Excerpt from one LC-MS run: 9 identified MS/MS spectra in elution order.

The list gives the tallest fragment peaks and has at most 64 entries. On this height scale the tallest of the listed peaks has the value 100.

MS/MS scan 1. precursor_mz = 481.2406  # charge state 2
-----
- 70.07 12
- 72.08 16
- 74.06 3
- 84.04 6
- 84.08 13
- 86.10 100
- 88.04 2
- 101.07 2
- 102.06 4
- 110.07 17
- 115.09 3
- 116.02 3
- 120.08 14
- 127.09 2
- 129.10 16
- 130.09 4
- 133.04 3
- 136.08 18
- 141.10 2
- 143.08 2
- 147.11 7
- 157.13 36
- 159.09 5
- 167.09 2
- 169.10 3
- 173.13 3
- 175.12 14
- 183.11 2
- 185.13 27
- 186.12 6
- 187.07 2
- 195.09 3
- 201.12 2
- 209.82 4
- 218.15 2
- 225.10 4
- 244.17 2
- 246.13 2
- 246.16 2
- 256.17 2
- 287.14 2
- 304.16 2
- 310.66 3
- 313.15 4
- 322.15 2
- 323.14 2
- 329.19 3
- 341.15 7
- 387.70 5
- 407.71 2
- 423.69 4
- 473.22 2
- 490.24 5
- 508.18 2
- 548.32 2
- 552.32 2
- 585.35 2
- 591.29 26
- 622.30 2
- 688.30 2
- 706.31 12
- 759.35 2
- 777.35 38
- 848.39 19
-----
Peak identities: y1 175.12, y2 304.16, y3 490.24, y4 591.29, y5 706.31, y6 777.35, y7 848.39, b2 185.13, b3 256.17, y2-NH3 287.14, y3-NH3 473.22, y5-H2O 688.30, y6-H2O 759.35, a2 157.13, internal AA-CO 115.09, internal AA 143.08, internal AD 187.07, imm T 74.06, imm E-H2O 84.04, imm L/I 86.10, imm D 88.04, imm E 102.06, imm W 159.09
Proposed peptide: LAADTWER
Chance of being right: 0.99
Not ruled out: none found
Mods: none
Theoretical neutral mass: 960.4665 Da
Bond coverage: 7 of 7
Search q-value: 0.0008
Order not shown by the fragments: none

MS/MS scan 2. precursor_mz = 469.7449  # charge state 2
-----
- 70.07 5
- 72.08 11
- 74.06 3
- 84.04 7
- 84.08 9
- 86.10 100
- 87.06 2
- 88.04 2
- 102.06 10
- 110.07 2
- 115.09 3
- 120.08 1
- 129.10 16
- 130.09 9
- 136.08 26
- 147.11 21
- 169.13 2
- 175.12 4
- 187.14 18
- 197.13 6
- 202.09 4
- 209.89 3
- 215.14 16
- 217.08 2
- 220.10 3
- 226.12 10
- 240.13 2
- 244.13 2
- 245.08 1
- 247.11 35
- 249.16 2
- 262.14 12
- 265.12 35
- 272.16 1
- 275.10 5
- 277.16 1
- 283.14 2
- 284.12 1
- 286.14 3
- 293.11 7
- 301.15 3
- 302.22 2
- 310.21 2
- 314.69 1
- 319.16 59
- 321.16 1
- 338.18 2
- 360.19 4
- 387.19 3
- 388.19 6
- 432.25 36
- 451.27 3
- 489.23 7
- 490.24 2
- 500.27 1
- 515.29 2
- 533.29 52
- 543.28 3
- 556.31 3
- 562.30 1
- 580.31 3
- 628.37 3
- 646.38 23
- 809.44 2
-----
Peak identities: y1 147.11, y2 262.14, y3 319.16, y4 432.25, y5 533.29, y6 646.38, y7 809.44, b2 293.11, y1-H2O 129.10, y1-NH3 130.09, y2-H2O 244.13, y3-H2O 301.15, y5-H2O 515.29, y6-H2O 628.37, y6-H2O^2+ 314.69, b2-H2O 275.10, b3-H2O 388.19, b4-H2O 489.23, a1 102.06, a2 265.12, internal LT-CO 187.14, internal LT-H2O 197.13, internal LT 215.14, internal YL-CO 249.16, internal TIG 272.16, internal YL 277.16, internal IGD 286.14, internal TIGD 387.19, imm T 74.06, imm E-H2O 84.04, imm K-NH3 84.08, imm L/I 86.10, imm D 88.04, imm Y 136.08
Proposed peptide: EYLTIGDK
Chance of being right: 0.99
Not ruled out: none found
Mods: none
Theoretical neutral mass: 937.4757 Da
Bond coverage: 7 of 7
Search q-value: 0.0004
Order not shown by the fragments: none

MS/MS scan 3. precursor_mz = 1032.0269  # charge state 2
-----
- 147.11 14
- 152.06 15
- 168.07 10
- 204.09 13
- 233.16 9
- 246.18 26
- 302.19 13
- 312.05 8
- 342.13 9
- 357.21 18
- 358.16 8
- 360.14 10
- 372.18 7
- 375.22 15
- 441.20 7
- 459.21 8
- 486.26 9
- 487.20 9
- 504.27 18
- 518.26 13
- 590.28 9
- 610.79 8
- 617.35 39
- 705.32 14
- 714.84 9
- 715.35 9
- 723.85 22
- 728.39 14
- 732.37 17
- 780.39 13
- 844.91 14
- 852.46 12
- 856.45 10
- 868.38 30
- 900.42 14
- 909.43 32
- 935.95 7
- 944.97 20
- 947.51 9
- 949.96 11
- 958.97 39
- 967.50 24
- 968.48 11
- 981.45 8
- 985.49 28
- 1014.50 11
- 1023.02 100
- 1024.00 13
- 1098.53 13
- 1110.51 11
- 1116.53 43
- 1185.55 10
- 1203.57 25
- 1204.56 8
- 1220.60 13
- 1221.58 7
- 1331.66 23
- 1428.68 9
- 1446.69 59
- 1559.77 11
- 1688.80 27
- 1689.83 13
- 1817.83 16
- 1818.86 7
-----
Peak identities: y1 147.11, y2 246.18, y3 375.22, y4 504.27, y5 617.35, y6 732.37, y8 947.51, y14^2+ 852.46, y16^2+ 967.50, b3 360.14, b4 459.21, b6 728.39, b7 856.45, b8 985.49, b9 1116.53, b10 1203.57, b11 1331.66, b12 1446.69, b12^2+ 723.85, b13 1559.77, b13^2+ 780.39, b14 1688.80, b14^2+ 844.91, b15 1817.83, b15^2+ 909.43, b16^2+ 958.97, y3-H2O 357.21, y4-H2O 486.26, y6-NH3 715.35, b3-H2O 342.13, b4-H2O 441.20, b8-NH3 968.48, b9-H2O 1098.53, b10-H2O 1185.55, b12-H2O 1428.68, b12-H2O^2+ 714.84, b15-H2O^2+ 900.42, b16-H2O^2+ 949.96, prec-H2O^2+ 1023.02, internal DLE 358.16, internal LEE 372.18, internal DLEE 487.20
Proposed peptide: ETEVLRQEMSKDLEEVK
Chance of being right: 0.90
Not ruled out: none found
Mods: none
Theoretical neutral mass: 2062.0252 Da
Bond coverage: 14 of 16
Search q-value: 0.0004
Order not shown by the fragments: T2-E3, L5-R6

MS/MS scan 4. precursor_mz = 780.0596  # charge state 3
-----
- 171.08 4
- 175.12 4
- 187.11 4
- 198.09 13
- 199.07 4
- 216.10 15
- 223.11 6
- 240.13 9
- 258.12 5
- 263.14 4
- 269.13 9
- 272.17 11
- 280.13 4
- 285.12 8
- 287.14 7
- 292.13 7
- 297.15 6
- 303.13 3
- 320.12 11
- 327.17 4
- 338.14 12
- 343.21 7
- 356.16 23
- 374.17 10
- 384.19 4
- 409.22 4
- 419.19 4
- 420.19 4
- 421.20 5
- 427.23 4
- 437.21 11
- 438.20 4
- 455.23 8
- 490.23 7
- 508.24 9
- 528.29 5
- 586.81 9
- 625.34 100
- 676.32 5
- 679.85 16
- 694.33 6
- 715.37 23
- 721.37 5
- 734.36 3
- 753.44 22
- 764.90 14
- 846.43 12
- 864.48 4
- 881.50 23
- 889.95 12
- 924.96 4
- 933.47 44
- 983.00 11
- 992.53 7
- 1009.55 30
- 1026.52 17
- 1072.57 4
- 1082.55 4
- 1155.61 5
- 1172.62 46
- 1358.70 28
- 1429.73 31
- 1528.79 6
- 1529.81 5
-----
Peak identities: y1 175.12, y2 272.17, y3 343.21, y5 528.29, y6 625.34, y7 753.44, y8 881.50, y9 1009.55, y10 1172.62, y10^2+ 586.81, y11 1358.70, y11^2+ 679.85, y12 1429.73, y12^2+ 715.37, y13^2+ 764.90, y14^2+ 846.43, y15^2+ 889.95, y16^2+ 933.47, y17^2+ 983.00, y18^2+ 1026.52, b3 287.14, b4 374.17, y8-NH3 864.48, y9-NH3 992.53, y16-NH3^2+ 924.96, b3-H2O 269.13, b4-H2O 356.16, b5-H2O 455.23, internal SV 187.11, internal SQ-H2O 198.09, internal SQ 216.10, internal YV 263.14, internal SQS-H2O 285.12, internal YQ 292.13, internal QAP 297.15, internal SQS 303.13, internal SSY-H2O 320.12, internal SSY 338.14, internal YQQ 420.19, internal VSSY 437.21
Proposed peptide: ASQSVSSYVAWYQQKPGQAPR
Chance of being right: 0.99
Not ruled out: none found
Mods: none
Theoretical neutral mass: 2337.1502 Da
Bond coverage: 17 of 20
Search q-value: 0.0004
Order not shown by the fragments: A1-Q3, G17-Q18

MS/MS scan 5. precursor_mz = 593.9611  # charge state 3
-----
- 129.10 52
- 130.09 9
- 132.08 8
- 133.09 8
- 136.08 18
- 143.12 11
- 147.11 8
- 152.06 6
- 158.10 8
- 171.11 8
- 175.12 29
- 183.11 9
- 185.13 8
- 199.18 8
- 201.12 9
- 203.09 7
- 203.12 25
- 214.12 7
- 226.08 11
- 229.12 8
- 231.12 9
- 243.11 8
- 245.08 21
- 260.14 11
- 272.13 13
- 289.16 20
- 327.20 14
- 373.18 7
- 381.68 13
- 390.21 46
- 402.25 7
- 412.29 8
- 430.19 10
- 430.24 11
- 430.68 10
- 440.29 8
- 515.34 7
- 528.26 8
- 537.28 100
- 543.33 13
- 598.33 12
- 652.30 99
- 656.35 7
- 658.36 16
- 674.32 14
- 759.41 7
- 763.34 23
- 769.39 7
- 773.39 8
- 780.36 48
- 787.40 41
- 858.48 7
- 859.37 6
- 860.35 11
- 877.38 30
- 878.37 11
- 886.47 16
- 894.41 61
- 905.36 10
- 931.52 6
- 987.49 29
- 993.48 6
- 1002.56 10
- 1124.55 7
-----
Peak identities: y1 175.12, y2 289.16, y3 390.21, y4 537.28, y5 652.30, y6 780.36, y7 894.41, y8 993.48, b2 260.14, b4 430.24, b5 543.33, b6 658.36, b7 787.40, b8 886.47, y2-NH3 272.13, y3-NH3 373.18, y6-NH3 763.34, y6-H2O^2+ 381.68, y7-NH3 877.38, b7-H2O 769.39, a4 402.25, a5 515.34, a7 759.41, a8 858.48, internal GL-CO 143.12, internal GL 171.11, internal ID-CO 201.12, internal VN 214.12, internal ID 229.12, internal NQ 243.11, internal DE 245.08, internal KGLI 412.29
Proposed peptide: MKGLIDEVNQDFTNR
Chance of being right: 0.98
Not ruled out: none found
Mods: none
Theoretical neutral mass: 1778.8621 Da
Bond coverage: 12 of 14
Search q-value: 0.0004
Order not shown by the fragments: M1-K2, G3-L4

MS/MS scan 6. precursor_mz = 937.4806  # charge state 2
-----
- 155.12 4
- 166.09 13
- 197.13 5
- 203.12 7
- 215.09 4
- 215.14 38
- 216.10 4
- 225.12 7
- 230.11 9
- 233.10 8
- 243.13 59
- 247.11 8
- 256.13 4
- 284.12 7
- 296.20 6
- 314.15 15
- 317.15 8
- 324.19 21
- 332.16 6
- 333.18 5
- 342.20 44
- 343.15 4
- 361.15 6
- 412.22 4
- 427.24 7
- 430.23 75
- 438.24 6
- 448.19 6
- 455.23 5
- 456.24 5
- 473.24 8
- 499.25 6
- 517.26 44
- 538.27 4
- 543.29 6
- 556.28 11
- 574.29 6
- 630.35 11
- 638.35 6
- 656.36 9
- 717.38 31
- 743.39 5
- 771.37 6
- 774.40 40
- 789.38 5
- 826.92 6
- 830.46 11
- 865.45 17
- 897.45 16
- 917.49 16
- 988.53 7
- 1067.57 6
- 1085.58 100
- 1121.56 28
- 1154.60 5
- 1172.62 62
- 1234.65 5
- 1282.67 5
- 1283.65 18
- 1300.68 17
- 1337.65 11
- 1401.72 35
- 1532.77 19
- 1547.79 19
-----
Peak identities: y3 333.18, y4 430.23, y5 517.26, y6 630.35, y7 717.38, y8 830.46, y9 917.49, y10 988.53, y11 1085.58, y12 1172.62, y13 1300.68, y14 1401.72, y15 1532.77, b2 243.13, b3 342.20, b4 473.24, b5 574.29, b7 789.38, y4-H2O 412.22, y5-H2O 499.25, y11-H2O 1067.57, y12-H2O 1154.60, y13-H2O 1282.67, y13-NH3 1283.65, b2-H2O 225.12, b3-H2O 324.19, b4-H2O 455.23, b5-H2O 556.28, b7-H2O 771.37, a2 215.14, internal MT-H2O 215.09, internal QS 216.10, internal TQ 230.11, internal MT 233.10, internal SPA 256.13, internal PGE 284.12, internal VMT-H2O 314.15, internal TQS 317.15, internal VMT 332.16, internal MTQ-H2O 343.15, internal MTQ 361.15, internal MTQS 448.19, internal PASLS 456.24
Proposed peptide: EIVMTQSPASLSLSPGEK
Chance of being right: 0.99
Not ruled out: none found
Mods: none
Theoretical neutral mass: 1872.9503 Da
Bond coverage: 14 of 17
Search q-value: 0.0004
Order not shown by the fragments: E1-I2, G16-K18

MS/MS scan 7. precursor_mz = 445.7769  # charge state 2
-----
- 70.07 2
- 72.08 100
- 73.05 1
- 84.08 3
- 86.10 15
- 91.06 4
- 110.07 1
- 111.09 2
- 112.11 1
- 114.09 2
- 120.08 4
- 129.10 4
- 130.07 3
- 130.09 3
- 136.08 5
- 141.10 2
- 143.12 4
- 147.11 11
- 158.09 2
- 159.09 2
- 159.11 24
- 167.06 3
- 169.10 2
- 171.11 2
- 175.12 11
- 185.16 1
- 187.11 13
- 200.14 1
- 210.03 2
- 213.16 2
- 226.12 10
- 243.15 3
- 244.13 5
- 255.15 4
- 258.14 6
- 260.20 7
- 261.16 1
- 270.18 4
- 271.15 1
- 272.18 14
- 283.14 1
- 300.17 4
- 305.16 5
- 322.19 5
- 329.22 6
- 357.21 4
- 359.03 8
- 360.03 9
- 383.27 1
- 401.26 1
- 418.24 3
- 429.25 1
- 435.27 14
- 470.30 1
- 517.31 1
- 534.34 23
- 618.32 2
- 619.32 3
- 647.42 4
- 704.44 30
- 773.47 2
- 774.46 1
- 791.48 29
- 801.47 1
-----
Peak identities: y1 175.12, y2 322.19, y3 435.27, y4 534.34, y5 647.42, y6 704.44, y7 791.48, b2 187.11, b3 244.13, b4 357.21, y1-NH3 158.09, y2-NH3 305.16, y3-NH3 418.24, y4-NH3 517.31, y7-H2O 773.47, b2-H2O 169.10, b3-H2O 226.12, a2 159.11, a4 329.22, internal GL-CO 143.12, internal GL 171.11, internal LV-CO 185.16, internal LV 213.16, internal SGL 258.14, internal LF 261.16, internal GLV 270.18, internal GLVL 383.27, imm V 72.08, imm L/I 86.10, imm F 120.08
Proposed peptide: VSGLVLFR
Chance of being right: 0.99
Not ruled out: none found
Mods: none
Theoretical neutral mass: 889.5385 Da
Bond coverage: 7 of 7
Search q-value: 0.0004
Order not shown by the fragments: none

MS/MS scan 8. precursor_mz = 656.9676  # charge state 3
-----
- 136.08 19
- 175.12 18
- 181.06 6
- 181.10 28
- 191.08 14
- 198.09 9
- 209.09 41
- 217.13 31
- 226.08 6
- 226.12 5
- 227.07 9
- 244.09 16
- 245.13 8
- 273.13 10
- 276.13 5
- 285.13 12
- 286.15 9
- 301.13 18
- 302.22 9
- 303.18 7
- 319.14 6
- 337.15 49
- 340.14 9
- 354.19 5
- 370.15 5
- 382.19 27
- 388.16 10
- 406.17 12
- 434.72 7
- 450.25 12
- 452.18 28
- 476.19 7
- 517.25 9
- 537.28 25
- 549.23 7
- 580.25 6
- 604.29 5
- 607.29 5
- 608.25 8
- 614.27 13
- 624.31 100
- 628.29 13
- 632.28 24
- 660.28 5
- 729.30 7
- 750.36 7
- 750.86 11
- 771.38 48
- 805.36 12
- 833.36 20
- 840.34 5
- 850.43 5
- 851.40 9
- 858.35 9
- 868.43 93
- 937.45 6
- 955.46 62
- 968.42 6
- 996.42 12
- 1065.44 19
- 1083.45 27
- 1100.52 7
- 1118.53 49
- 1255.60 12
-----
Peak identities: y1 175.12, y2 303.18, y3 450.25, y4 537.28, y5 624.31, y6 771.38, y7 868.43, y7^2+ 434.72, y8 955.46, y9 1118.53, y10^2+ 628.29, y12^2+ 750.36, y2-NH3 286.15, y5-NH3 607.29, y7-H2O 850.43, y7-NH3 851.40, y8-H2O 937.45, y9-H2O 1100.52, b2-H2O 209.09, b3-H2O 337.15, b4-H2O 452.18, b5-H2O 549.23, b7-H2O 833.36, b8-H2O 996.42, b9-H2O 1083.45, internal PF-CO 217.13, internal PQ 226.12, internal QD 244.09, internal PF 245.13, internal HY-CO 273.13, internal FQ 276.13, internal FH 285.13, internal HY 301.13, internal HYS-H2O 370.15, internal PFH 382.19, internal HYS 388.16, internal PFHYS 632.28, imm Y 136.08, y12^2+ iso1 750.86
Proposed peptide: EPQDPFHYSPFSSFQR
Chance of being right: 0.99
Not ruled out: none found
Mods: none
Theoretical neutral mass: 1967.8802 Da
Bond coverage: 11 of 15
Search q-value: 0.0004
Order not shown by the fragments: E1-D4, P5-F6

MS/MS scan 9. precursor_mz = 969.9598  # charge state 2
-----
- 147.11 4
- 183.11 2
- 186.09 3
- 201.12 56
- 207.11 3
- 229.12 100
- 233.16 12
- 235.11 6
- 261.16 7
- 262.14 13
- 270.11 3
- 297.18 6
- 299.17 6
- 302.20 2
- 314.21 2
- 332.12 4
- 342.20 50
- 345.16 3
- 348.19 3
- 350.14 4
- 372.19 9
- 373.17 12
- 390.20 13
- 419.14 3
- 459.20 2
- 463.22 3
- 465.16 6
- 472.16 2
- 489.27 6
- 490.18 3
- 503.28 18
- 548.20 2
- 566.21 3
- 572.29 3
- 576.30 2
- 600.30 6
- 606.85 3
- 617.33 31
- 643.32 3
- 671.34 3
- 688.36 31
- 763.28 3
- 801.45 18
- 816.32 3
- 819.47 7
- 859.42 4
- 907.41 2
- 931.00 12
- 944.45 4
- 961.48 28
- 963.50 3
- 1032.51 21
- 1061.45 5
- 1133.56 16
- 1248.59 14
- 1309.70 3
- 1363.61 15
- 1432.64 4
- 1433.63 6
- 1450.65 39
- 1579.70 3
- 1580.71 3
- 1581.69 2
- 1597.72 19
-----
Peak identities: y1 147.11, y2 262.14, y3 390.20, y4 503.28, y5 617.33, y6 688.36, y7 801.45, y8 961.48, y9 1032.51, y10 1133.56, y11 1248.59, y12 1363.61, y13 1450.65, y14 1597.72, b2 229.12, b3 342.20, b4 489.27, b5 576.30, b8 907.41, y3-H2O 372.19, y3-NH3 373.17, y5-NH3 600.30, y6-NH3 671.34, y8-NH3 944.45, y13-H2O 1432.64, y13-NH3 1433.63, y14-H2O 1579.70, a2 201.12, a3 314.21, internal AN 186.09, internal FS-CO 207.11, internal LF-CO 233.16, internal FS 235.11, internal LF 261.16, internal LAN 299.17, internal FSD-H2O 332.12, internal AC(+57.02)L 345.16, internal LFS 348.19, internal FSD 350.14, internal SDDT 419.14, internal C(+57.02)LAN 459.20, internal LFSD 463.22, internal FSDD 465.16, y14-H2O iso1 1580.71
Proposed peptide: DLLFSDDTAC(+57.02)LANLQDK
Chance of being right: 0.99
Not ruled out: none found
Mods: carbamidomethylation on C10
Theoretical neutral mass: 1937.9041 Da
Bond coverage: 15 of 16
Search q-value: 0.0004
Order not shown by the fragments: D1-L2

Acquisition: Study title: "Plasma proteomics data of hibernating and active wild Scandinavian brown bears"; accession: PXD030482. Sample from Ursus arctos arctos. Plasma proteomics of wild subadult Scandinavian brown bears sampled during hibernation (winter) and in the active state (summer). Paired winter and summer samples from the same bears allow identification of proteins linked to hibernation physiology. Recorded for this sample: material: blood plasma (EDTA); extract: 50K MWCO filter permeate. For digestion, trypsin was used. The peptide ions were fragmented by HCD; the mass spectrometer was Q Exactive HF.